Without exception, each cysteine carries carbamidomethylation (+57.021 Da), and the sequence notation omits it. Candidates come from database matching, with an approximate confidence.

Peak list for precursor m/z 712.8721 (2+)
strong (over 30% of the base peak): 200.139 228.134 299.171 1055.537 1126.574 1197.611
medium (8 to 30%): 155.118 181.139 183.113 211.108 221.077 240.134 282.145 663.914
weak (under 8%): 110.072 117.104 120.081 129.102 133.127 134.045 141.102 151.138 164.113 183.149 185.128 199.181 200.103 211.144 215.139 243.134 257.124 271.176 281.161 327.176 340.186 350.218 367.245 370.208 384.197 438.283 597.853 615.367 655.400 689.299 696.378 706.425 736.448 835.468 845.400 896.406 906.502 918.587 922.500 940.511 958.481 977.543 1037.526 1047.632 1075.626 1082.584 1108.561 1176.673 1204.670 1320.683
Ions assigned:
134.045	y_1
221.077	y_2
689.299	y_6
845.400	y_7
958.481	y_8
1055.537	y_9
1126.574	y_10
1197.611	y_11
228.134	b_2
299.171	b_3
370.208	b_4
736.448	b_7
1075.626	b_10
1204.670	b_11
1037.526	y_9-18
1108.561	y_10-18
211.108	b_2-17
281.161	b_3-18
282.145	b_3-17
200.139	a_2
271.176	a_3
1047.632	a_10
1176.673	a_11
183.149	internal-PI-28
185.128	internal-LA
211.144	internal-PI
215.139	internal-IE-28
240.134	internal-AAP
243.134	internal-IE
340.186	internal-PIE
367.245	internal-PIR
438.283	internal-APIR
706.425	internal-PIRPIE
Candidate peptides:
* NLAAPIRPIEESD, probability 0.99
Modified residues: none
Chemical formula: C61H101N17O22
Mass error: -0.7 ppm
Explained intensity: 79%
Protein's organism: Homo sapiens
Stretches of unproven order: N1-L2, P8-E10

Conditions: Organism: Homo sapiens. SILAC-labelled resting and IL-2-stimulated (5 min) T lymphocytes were mixed, nuclei isolated, proteins digested, phosphopeptides enriched with TiO2 beads and fractionated; LC-MS/MS on a Q Exactive. Sample details: material: T lymphocyte nuclei; extract: TiO2 phosphopeptide enrichment; silac mix: resting vs IL-2 stimulated 5 min. Fragmentation | HCD.